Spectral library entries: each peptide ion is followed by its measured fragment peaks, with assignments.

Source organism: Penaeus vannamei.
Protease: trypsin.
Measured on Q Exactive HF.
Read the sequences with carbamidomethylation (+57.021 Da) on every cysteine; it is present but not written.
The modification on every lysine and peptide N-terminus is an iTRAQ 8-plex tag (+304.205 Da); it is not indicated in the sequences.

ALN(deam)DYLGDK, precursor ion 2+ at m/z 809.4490
110.071	7	?
136.075	10	Imm-Y
139.086	5	?
141.093	10	?
143.101	18	?
143.111	7	?
145.099	26	?
145.110	9	?
147.110	7	?
158.081	5	?
159.092	9	?
160.088	8	?
161.111	6	?
163.111	13	?
175.119	36	?
188.111	7	?
201.182	67	?
203.182	7	?
205.190	5	?
213.088	7	?
219.193	46	?
219.373	6	?
221.194	8	?
229.129	5	?
246.156	100	?
304.227	6	?
305.209	16	intact tag
323.219	6	?
344.156	5	?
348.252	5	a1
361.183	12	?
376.247	59	b1
420.238	27	?
451.315	35	y1
461.340	6	a2
466.241	31	?
489.332	24	b2
604.357	29	b3
623.368	13	y3
631.383	6	?
633.377	7	?
635.386	9	?
650.391	5	?
652.386	5	?
653.369	5	?
661.292	7	?
678.318	8	?
694.331	7	?
705.466	57	?
707.464	36	?
709.471	96	?
719.387	17	b4
736.433	5	?
882.457	6	b5
899.520	9	y5
1014.544	12	y6
1028.398	10	?
1129.559	10	y7
1167.575	9	b8
1200.443	19	?
1242.649	5	y8
1313.677	16	?
1315.456	25	?
1399.715	5	?
ID confidence: near certain

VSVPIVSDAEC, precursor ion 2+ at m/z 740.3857
102.055	5	Imm-E
110.071	18	?
129.066	5	?
133.043	13	Imm-C(cam)
136.075	18	?
139.086	8	?
141.093	24	?
145.100	7	?
147.110	21	?
149.116	8	?
157.097	6	?
158.081	8	?
159.103	6	?
160.088	5	?
160.115	6	?
162.022	12	?
163.111	5	?
166.086	6	?
175.119	7	?
179.048	62	y1
181.061	7	?
183.149	9	?
201.087	8	?
201.183	14	?
203.066	6	?
203.183	16	?
205.190	10	?
211.144	13	?
219.191	9	?
221.194	16	?
223.201	7	?
253.078	10	?
274.103	9	internal-SDA
284.123	5	?
290.080	42	y2-H2O
305.206	18	?
308.091	9	y2
310.212	6	internal-VPI
323.215	6	?
344.217	14	?
376.280	5	a1
403.143	6	internal-SDAE
404.275	50	b1
419.249	5	?
451.313	14	?
466.218	12	?
473.296	16	b2-H2O
491.307	26	b2
494.258	6	?
512.270	7	internal-PIVSD
523.241	17	?
548.365	7	?
562.382	11	a3
566.284	36	?
572.365	30	b3-H2O
590.375	51	b3
593.274	10	?
594.279	100	?
682.362	7	?
712.353	6	?
713.353	47	?
800.513	32	b5
899.582	9	b6
1101.635	7	b8
ID confidence: near certain

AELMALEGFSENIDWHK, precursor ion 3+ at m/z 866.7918
102.055	16	Imm-E
104.053	14	Imm-M
110.072	53	Imm-H
130.065	11	?
136.076	33	?
139.086	13	?
141.093	21	?
143.099	22	?
145.099	29	?
147.110	21	?
149.116	12	?
156.077	18	?
157.097	9	?
159.091	32	Imm-W
159.104	13	?
163.111	16	?
169.097	11	?
175.119	18	?
183.149	9	?
186.087	8	?
201.123	7	?
201.182	60	?
203.183	28	?
205.190	11	?
213.086	10	?
215.139	8	?
217.129	15	?
219.192	49	?
221.194	29	?
223.201	13	?
229.117	9	?
243.133	10	?
253.079	44	?
270.107	12	?
294.691	19	y2++
305.207	33	?
323.219	21	?
376.246	31	b1
383.192	8	?
387.731	10	y3++
397.211	12	?
404.277	10	?
406.195	8	?
410.728	11	?
418.293	23	?
451.315	100	y1
505.288	24	b2
522.352	8	?
531.375	8	?
577.359	7	?
588.374	43	y2
618.376	28	b3
705.904	8	?
706.413	10	?
749.419	27	b4
755.919	8	?
774.460	19	y3
820.453	46	b5
823.489	9	?
889.481	17	y4
933.543	18	b6
1062.580	15	b7
1063.569	8	?
1119.609	18	b8
ID confidence: near certain

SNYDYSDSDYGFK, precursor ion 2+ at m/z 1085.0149
136.075	24	Imm-Y
139.086	10	?
141.093	11	?
143.101	24	?
143.110	13	?
145.098	43	?
145.109	13	?
147.109	18	?
149.116	7	?
157.097	6	?
159.103	7	?
161.110	9	?
163.110	18	?
167.081	10	?
175.118	16	?
185.091	10	?
188.109	10	?
201.181	100	?
203.183	12	?
205.189	8	?
219.192	56	?
220.120	17	?
221.193	10	?
223.199	8	?
233.131	6	?
253.077	6	?
280.163	7	?
290.144	8	?
305.208	18	intact tag
362.181	7	?
362.228	8	?
374.231	14	?
392.240	26	b1
394.207	6	?
451.313	44	y1
468.166	9	?
506.284	22	b2
583.193	11	?
598.375	10	y2
641.354	16	a3
655.398	7	y3
669.347	12	b3
698.217	7	?
737.505	10	?
784.375	48	b4
818.470	24	y4
868.529	6	?
947.425	11	b5
948.448	8	?
951.599	7	?
984.490	16	?
1020.527	7	y6
1021.528	7	y6 M+1
1067.539	6	?
1068.520	6	?
1122.449	9	?
1149.487	12	b7
1221.513	11	?
1336.562	6	?
1351.547	20	b9
1864.826	7	?
1865.833	13	?
1866.809	6	?
1867.868	8	?
ID confidence: near certain